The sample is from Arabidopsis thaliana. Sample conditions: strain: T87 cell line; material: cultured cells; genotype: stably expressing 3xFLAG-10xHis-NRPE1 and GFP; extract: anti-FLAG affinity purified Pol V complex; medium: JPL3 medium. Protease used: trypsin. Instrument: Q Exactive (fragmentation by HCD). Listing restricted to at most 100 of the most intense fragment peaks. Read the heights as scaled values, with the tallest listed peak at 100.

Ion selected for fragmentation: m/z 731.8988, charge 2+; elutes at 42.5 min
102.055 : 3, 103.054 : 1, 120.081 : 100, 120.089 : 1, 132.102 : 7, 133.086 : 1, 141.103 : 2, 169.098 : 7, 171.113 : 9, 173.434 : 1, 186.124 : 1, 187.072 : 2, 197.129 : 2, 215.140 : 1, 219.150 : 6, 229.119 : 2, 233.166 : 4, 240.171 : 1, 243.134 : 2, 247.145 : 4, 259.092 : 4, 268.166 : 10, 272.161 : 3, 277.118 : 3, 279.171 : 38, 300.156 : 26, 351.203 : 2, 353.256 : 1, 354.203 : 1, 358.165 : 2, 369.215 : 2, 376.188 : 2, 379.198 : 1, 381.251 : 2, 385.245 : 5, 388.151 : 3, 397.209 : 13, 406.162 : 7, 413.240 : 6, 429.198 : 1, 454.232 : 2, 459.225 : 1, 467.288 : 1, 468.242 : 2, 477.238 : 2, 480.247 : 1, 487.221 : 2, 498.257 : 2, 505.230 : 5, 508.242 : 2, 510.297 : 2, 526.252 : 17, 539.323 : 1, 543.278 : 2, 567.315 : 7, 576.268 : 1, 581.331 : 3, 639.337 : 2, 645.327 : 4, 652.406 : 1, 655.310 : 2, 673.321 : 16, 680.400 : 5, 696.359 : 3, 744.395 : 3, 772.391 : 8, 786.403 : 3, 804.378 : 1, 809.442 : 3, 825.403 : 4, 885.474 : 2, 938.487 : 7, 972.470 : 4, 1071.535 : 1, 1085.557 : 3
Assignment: IGEIPAVEEFVFL
Estimated probability: 99%
Could also be: n/a
Modified residues: none | Chemical formula: C71H107N13O20 | Monoisotopic mass: 1461.7755 Da | Share of listed intensity explained: 79% | Neutral mass: 1461.783 Da | Specificity: one end was not made by the enzyme | Stretches of unproven order: I1-G2
Explained peaks: {"120.081": "imm. F", "279.171": "y2", "300.156": "b3", "526.252": "int(PAVEE)", "673.321": "int(PAVEEF)", "397.209": "int(GEIP)", "268.166": "int(PAV)", "171.113": "b2", "406.162": "int(EEF)", "169.098": "int(PA)", "132.102": "y1", "938.487": "b9", "219.150": "int(FV-CO)", "413.240": "b4", "385.245": "a4", "680.400": "b7", "505.230": "int(VEEF)", "259.092": "int(EE)", "247.145": "int(FV)", "102.055": "imm. E", "1085.557": "b10", "809.442": "b8", "388.151": "int(EEF-H2O)", "581.331": "b6", "272.161": "a3", "277.118": "int(EF)", "187.072": "int(GE)", "243.134": "int(EI)", "381.251": "int(IPAV)", "510.297": "b5", "376.188": "int(EFV)", "141.103": "int(PA-CO)", "229.119": "int(VE)", "429.198": "int(AVEE)", "652.406": "a7", "215.140": "int(EI-CO)"}